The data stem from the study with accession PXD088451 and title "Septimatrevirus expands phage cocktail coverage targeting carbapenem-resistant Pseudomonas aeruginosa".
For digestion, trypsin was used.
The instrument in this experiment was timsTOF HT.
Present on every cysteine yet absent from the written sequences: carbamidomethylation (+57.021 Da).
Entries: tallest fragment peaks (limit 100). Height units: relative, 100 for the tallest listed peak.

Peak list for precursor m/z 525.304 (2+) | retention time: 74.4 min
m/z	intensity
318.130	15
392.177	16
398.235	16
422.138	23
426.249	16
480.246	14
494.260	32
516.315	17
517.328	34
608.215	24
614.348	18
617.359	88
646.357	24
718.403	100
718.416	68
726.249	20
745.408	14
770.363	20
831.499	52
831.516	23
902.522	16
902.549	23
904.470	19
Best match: FALTTDLLR
ID confidence: confident, 99%
Mods: none; Formula: C48H80N12O14; Monoisotopic mass: 1048.5917 Da; Bond coverage: 5 of 8; Measured neutral mass: 1048.593 Da; Order not shown by the fragments: D6-R9
Ions assigned:
  516.315 y4
  617.359 y5
  718.416 y6
  831.499 y7
  902.522 y8
  318.130 int. TTD